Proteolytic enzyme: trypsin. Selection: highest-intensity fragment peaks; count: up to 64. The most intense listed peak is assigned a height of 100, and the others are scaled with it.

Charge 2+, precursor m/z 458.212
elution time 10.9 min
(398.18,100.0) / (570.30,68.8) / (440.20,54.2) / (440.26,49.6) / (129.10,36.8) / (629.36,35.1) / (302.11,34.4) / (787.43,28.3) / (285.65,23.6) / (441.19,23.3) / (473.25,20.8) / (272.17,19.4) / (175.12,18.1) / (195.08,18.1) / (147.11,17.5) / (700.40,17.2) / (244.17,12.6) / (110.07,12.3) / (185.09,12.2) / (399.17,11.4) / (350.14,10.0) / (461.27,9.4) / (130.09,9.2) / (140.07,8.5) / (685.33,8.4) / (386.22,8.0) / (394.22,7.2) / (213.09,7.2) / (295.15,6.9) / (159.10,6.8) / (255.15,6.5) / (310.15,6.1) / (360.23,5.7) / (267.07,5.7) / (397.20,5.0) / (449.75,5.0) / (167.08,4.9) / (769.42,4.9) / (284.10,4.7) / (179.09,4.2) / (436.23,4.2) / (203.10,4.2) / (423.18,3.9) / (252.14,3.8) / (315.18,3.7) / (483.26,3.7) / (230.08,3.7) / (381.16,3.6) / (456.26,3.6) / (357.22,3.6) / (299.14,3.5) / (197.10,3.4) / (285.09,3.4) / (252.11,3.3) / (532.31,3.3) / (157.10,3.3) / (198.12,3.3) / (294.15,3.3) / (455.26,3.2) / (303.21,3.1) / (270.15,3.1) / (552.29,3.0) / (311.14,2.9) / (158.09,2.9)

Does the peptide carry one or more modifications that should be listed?
No, there is none to report.

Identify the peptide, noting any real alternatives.
ETDPSNPR
Conf.: secure

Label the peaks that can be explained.
175.12 -> y1 | 272.17 -> y2 | 386.22 -> y3 | 473.25 -> y4 | 570.30 -> y5 | 285.65 -> y5^2 | 685.33 -> y6 | 158.09 -> y1-NH3 | 255.15 -> y2-NH3 | 552.29 -> y5-H2O | 213.09 -> b2-H2O | 203.10 -> a2 | 299.14 -> internal-PSN
Likely also present: KSAPATGGVK/2 at m/z 458.27, with 147.11 -> y1 | 303.21 -> y3 | 360.23 -> y4 | 461.27 -> y5 | 532.31 -> y6 | 629.36 -> y7 | 700.40 -> y8 | 769.42 -> b9 | 787.43 -> y9